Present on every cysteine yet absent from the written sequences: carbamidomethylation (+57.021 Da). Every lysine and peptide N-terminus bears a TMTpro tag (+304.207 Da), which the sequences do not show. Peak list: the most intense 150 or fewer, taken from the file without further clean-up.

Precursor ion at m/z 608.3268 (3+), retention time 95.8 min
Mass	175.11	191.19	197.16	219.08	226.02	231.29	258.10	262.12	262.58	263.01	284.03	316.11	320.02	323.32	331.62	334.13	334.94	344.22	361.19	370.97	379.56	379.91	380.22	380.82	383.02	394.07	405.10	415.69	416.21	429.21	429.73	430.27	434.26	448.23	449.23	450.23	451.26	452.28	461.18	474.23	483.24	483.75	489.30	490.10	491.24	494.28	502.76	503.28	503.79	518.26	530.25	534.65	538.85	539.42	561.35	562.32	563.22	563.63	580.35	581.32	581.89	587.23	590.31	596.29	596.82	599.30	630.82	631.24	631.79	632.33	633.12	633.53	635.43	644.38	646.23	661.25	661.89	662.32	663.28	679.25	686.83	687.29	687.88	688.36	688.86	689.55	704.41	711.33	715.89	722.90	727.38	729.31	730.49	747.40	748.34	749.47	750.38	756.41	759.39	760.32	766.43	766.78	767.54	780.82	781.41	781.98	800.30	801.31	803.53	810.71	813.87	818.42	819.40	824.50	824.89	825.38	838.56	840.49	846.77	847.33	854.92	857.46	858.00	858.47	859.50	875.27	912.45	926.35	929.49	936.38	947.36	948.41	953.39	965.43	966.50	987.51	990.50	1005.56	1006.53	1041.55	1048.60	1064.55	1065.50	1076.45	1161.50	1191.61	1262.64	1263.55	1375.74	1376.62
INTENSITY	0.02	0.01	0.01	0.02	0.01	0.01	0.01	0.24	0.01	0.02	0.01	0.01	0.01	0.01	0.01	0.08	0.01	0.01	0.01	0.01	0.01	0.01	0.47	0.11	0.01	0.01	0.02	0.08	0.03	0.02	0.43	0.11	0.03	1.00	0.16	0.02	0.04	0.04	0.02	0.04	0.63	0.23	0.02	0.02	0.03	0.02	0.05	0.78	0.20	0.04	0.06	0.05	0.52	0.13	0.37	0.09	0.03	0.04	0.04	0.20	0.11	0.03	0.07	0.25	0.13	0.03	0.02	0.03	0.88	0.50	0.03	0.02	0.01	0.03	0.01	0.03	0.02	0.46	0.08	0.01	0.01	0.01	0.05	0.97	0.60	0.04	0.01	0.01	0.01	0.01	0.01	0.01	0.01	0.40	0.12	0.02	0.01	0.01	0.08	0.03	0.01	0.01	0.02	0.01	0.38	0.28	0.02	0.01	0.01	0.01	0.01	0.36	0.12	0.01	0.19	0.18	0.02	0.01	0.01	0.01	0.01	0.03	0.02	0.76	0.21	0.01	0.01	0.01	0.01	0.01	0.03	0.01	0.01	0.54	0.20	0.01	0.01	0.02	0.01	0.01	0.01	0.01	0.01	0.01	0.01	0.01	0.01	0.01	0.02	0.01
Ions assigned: 175.11 y1+; 262.12 y2+; 448.23 y3+; 561.35 y4+; 632.33 y5+; 747.40 y6+; 818.42 y7+; 965.43 y8+; 483.24 y8++; 581.32 y10++; 434.26 b1+; 662.32 b3+; 759.39 b4+; 380.22 b4++; 858.47 b5+; 429.73 b5++; 1005.56 b6+; 503.28 b6++; 538.85 b7++; 596.29 b8++; 631.79 b9++; 1375.74 b10+; 688.36 b10++; 781.41 b11++; 824.89 b12++; 474.23 y8-H2O++; 644.38 b3-H2O+; 449.23 y3+ iso1; 562.32 y4+ iso1; 663.28 b3+ iso1; 748.34 y6+ iso1; 760.32 b4+ iso1; 819.40 y7+ iso1; 859.50 b5+ iso1; 966.50 y8+ iso1; 1006.53 b6+ iso1; 1376.62 b10+ iso1
Peptide: ELDPVFADALWSR
Assignment confidence: 0.99
PTMs: only the fixed ones; Formula: C78[13C]7H128N18[15N]2O24; Error: -0.0 ppm; Explained intensity: 75%; Cleavages seen: 11 of 12

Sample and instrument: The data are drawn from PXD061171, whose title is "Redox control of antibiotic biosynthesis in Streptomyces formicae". Species of origin: Streptomyces formicae. Recorded for this sample: material: whole-cell biomass; medium: SFM agar; time: 5 days growth. Peptides were produced with trypsin as the protease. Acquired on Orbitrap Eclipse with CID. Low-resolution MS/MS; allow 0.5 m/z on fragment masses.